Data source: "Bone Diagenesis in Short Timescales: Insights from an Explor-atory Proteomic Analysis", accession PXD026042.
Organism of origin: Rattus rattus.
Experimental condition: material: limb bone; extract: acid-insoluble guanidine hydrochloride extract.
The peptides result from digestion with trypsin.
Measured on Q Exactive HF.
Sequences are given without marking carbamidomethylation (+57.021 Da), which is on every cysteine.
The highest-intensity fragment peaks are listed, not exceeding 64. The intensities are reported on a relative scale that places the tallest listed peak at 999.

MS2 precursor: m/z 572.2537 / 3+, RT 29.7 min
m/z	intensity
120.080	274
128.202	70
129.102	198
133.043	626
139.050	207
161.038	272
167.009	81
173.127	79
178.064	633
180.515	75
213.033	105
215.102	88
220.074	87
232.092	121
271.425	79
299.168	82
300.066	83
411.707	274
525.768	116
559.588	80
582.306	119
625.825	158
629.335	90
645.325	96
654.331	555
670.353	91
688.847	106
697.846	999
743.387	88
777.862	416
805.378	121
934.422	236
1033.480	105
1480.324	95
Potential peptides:
  CCSGSLVERRPCFS [99%]
Monoisotopic mass: 1713.7385 Da | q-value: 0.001 | From protein: Albumin (Alb, P02770) | Specificity: one end was not made by the enzyme
Fragment annotation:
y6^2	411.707
y8^2	525.768
y9^2	582.306
y10^2	625.825
y11^2	654.331
y12^2	697.846
y13^2	777.862
y6-17	805.378
y7-17	934.422
y8-17	1033.480
y11-18^2	645.325
y12-18^2	688.847
a1	133.043
internal-SGS	232.092
imm F	120.080